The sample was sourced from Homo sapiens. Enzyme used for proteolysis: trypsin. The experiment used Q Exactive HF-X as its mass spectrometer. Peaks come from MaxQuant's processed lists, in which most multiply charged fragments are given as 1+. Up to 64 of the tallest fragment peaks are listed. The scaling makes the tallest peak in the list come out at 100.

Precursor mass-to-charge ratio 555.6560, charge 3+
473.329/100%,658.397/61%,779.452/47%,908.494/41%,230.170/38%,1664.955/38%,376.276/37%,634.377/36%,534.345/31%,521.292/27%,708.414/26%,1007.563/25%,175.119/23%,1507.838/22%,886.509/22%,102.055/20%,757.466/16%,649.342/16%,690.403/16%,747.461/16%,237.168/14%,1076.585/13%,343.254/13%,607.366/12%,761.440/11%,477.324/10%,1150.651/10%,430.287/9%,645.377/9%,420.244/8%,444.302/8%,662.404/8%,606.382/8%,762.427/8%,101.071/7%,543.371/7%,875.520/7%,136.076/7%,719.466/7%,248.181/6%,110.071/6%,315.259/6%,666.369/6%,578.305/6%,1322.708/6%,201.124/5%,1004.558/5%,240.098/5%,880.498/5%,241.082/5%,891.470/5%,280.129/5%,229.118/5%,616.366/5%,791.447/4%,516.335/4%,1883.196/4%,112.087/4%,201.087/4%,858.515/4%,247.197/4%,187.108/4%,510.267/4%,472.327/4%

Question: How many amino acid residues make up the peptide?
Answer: Number of residues: 12.

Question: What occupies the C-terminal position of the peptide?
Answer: It is arginine (R).

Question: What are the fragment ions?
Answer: 658.397 -> b4; 779.452 -> y6; 908.494 -> y7; 230.170 -> intact tag; 1664.955 -> precursor; 1007.563 -> y8; 175.119 -> y1; 886.509 -> b6; 102.055 -> imm E; 757.466 -> b5; 649.342 -> y5-NH3; 343.254 -> b1; 761.440 -> y6-H2O; 430.287 -> b2; 762.427 -> y6-NH3; 543.371 -> b3; 136.076 -> imm Y; 315.259 -> a1; 666.369 -> y5; 578.305 -> y4-NH3; 1322.708 -> y11; 891.470 -> y7-NH3; 112.087 -> imm R-NH3; 858.515 -> a6

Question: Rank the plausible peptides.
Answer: (tmt)-LSLDVEIATYRR 99%

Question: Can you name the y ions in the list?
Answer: y1, y5, y6, y7, y8 and y11.

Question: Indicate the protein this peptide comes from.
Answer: Keratin, type II cytoskeletal 78 (KRT78, Q8N1N4), residues 404 to 415.